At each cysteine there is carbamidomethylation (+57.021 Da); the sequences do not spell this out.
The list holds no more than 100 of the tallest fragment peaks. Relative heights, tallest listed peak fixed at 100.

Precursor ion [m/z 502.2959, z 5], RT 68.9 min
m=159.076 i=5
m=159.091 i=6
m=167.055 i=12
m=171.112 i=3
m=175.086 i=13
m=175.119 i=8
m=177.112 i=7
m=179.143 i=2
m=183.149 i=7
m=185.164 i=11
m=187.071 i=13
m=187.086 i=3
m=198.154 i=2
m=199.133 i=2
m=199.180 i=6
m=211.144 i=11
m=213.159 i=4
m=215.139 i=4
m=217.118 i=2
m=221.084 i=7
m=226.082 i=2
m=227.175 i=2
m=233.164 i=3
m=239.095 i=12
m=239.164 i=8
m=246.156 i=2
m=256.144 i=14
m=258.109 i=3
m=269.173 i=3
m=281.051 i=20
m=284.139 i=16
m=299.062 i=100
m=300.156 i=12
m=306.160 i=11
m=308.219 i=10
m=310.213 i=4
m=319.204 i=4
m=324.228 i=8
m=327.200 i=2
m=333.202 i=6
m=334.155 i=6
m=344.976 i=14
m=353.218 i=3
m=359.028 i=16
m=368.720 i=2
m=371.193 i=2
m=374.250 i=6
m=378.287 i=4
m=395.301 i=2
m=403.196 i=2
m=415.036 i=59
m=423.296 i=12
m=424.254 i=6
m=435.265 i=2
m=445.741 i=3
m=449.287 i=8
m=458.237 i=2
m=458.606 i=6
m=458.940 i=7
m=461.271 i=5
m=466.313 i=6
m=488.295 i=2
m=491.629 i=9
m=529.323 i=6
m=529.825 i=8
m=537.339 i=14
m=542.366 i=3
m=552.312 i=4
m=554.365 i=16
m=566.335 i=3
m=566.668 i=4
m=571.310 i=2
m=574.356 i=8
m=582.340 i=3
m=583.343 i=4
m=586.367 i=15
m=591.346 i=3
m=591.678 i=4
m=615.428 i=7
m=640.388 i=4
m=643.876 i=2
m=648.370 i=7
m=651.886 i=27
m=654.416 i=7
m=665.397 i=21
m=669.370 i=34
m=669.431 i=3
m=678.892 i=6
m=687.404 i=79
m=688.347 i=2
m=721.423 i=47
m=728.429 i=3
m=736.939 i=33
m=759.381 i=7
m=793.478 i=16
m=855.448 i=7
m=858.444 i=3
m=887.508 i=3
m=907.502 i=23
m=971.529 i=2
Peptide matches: {"LPIVNQAGELVAMIARTDLKKAR": "99%"}
Modifications: none; Calculated monoisotopic mass: 2506.4417 Da
Peak assignments: 687.404 = y12^2, 736.939 = y13^2, 651.886 = y11^2, 665.397 = b6, 793.478 = y14^2, 586.367 = y10^2, 537.339 = b5, 300.156 = int GEL, 423.296 = b4, 211.144 = b2, 308.219 = y5^2, 491.629 = y13^3, 529.825 = y9^2, 175.119 = y1, 324.228 = b3, 458.940 = y12^3 isotope, 615.428 = y5, 183.149 = a2, 648.370 = b6-NH3, 678.892 = y12-NH3^2, 529.323 = y14^3, 424.254 = int PIVN, 374.250 = y3, 458.606 = y12^3, 552.312 = int PIVNQ, 591.678 = y16^3 isotope, 310.213 = int PIV, 728.429 = y13-NH3^2, 591.346 = y16^3, 258.109 = int AGE, 371.193 = int AGEL, 246.156 = y2, 395.301 = a4, 327.200 = int IVN

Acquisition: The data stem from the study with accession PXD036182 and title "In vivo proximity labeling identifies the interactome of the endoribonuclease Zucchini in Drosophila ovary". The origin of the sample is Drosophila melanogaster. Recorded for this sample: material: ovary; genotype: transgenic Zucchini-TurboID; treatment: bait: Zucchini-TurboID; extract: streptavidin-enriched biotinylated peptides. Proteins were digested with trypsin. The mass spectrometer used was Orbitrap Eclipse, with HCD as the fragmentation method.